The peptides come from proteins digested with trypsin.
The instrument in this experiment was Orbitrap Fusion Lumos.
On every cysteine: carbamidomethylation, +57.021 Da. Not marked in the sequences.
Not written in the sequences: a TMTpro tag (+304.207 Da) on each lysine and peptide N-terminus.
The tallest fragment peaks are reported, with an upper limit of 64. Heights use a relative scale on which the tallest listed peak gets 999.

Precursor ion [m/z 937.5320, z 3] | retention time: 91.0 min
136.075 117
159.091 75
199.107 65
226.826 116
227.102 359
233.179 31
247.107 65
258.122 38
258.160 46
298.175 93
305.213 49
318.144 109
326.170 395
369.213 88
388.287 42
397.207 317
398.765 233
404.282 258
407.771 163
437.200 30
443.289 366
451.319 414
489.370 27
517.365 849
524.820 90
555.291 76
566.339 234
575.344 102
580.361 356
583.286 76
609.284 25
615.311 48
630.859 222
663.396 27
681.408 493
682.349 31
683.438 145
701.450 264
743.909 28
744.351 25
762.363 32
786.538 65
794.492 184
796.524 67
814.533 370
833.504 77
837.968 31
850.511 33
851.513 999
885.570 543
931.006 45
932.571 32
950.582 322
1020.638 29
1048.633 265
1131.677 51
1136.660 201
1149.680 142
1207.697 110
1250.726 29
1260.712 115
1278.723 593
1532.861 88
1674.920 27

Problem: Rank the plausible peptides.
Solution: VIPSIAYTEPEVAWVGLTEK (near certain, 99%)

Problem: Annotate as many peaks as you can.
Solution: y5 = 851.513, b2 = 517.365, b9 = 1278.723, b6 = 885.570, y3 = 681.408, y1 = 451.319, internal PEV = 326.170, b5 = 814.533, internal EP = 227.102, y2 = 580.361, y6 = 950.582, internal PEVA = 397.207, b7 = 1048.633, b4 = 701.450, b1 = 404.282, y7 = 1136.660, y4 = 794.492, b4-H2O = 683.438, b8 = 1149.680, imm(Y) = 136.075, b9-H2O = 1260.712, y8 = 1207.697, internal IPS = 298.175, y11 = 1532.861, internal PSIA = 369.213, y5-H2O = 833.504, internal PEVAW = 583.286, imm(W) = 159.091, b5-H2O = 796.524, internal EP-CO = 199.107, a5 = 786.538, b8-H2O = 1131.677, tag ion = 305.213, internal AW = 258.122, y6-H2O = 932.571, internal PEVAWV = 682.349, a9 = 1250.726, a7 = 1020.638, a2 = 489.370, y3-H2O = 663.396, b13 = 1674.920